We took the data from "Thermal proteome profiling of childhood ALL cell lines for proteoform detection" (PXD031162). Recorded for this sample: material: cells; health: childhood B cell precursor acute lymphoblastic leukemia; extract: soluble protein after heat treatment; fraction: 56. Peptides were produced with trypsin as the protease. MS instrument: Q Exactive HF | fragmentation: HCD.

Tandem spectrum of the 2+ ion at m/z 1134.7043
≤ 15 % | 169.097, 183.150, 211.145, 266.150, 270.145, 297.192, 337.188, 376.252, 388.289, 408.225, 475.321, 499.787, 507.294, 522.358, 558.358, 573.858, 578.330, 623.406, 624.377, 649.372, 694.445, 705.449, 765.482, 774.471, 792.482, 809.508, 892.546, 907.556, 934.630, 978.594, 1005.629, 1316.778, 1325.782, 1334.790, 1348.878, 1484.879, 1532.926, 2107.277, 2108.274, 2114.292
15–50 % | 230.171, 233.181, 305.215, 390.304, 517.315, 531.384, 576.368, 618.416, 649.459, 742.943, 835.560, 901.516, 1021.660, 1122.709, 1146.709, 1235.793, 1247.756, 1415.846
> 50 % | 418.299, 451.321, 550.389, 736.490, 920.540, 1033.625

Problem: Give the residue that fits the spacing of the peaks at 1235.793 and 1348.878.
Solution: It works out to 113.085, which fits leucine or isoleucine (L/I) (residue mass 113.084).

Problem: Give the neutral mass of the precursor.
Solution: Evaluating 2 × (m/z − 1.00728) gives 2267.394 Da.

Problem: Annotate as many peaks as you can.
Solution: 305.215 [whole tag] | 390.304 [a1] | 418.299 [b1] | 451.321 [y1] | 531.384 [b2] | 550.389 [y2] | 618.416 [b3] | 649.459 [y3] | 705.449 [b4] | 736.490 [y4] | 774.471 [b5-18] | 792.482 [b5] | 835.560 [y5] | 892.546 [a6] | 920.540 [b6] | 934.630 [y6] | 1005.629 [a7] | 1021.660 [y7] | 1033.625 [b7] | 1122.709 [y8] | 1146.709 [b8] | 1235.793 [y9] | 1247.756 [b9] | 1316.778 [b10-18] | 1334.790 [b10] | 1348.878 [y10] | 1415.846 [b11-18] | 1532.926 [b12]

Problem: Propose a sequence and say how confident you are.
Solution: [TMTpro]-LLSSSQIITSVVSVVK[TMTpro] (99%)

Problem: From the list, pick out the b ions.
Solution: b1, b2, b3, b4, b5, b6, b7, b8, b9, b10 and b12.

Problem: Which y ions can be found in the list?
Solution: y1, y2, y3, y4, y5, y6, y7, y8, y9 and y10.

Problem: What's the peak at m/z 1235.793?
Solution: The signal at m/z 1235.793 is annotated y9: the last 9 residues (ITSVVSVVK), charge 1+.